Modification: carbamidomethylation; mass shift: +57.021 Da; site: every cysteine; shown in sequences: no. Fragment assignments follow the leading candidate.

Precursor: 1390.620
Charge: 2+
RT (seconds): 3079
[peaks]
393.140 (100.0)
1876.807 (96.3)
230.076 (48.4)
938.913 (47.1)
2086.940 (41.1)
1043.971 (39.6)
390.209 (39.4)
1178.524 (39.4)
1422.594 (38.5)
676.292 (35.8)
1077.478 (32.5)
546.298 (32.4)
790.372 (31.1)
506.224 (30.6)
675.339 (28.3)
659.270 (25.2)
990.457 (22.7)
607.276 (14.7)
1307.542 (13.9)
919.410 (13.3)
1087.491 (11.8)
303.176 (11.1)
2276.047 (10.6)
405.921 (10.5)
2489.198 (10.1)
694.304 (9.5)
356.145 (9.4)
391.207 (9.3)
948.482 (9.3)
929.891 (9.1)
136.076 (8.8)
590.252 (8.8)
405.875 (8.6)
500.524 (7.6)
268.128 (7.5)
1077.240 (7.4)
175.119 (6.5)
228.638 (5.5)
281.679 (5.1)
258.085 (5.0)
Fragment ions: y1 175.119; y2 303.176; y3 390.209; y5 546.298; y6 675.339; y7 790.372; y8 919.410; y9 990.457; y10 1077.478; y11 1178.524; y13 1422.594; y17 1876.807; y17++ 938.913; y19 2086.940; y19++ 1043.971; y20++ 1087.491; b2 230.076; b3 393.140; b4 506.224; b5 607.276; b6 694.304; y17-H2O++ 929.891; b5-NH3 590.252; b6-H2O 676.292; internal PEE 356.145; immonium Y 136.076
Candidate: DNYLTSPLPEEVDETSAEDEGVSQR (0.99)
Mods: none | Formula: C115H178N30O50 | Calculated mass: 2779.2308 Da | Intensity explained: 86% | Backbone bonds with an ion: 17 of 24 | From protein: Chloride intracellular channel protein 1 (CLIC1, O00299) | Position in protein: 141-165 | Protein's organism: Homo sapiens | Residues whose order the peaks leave open: D1-N2, P7-L8, P9-V12, D13-E14, G21-V22

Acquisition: Taxonomy: Homo sapiens. These are HCD spectra.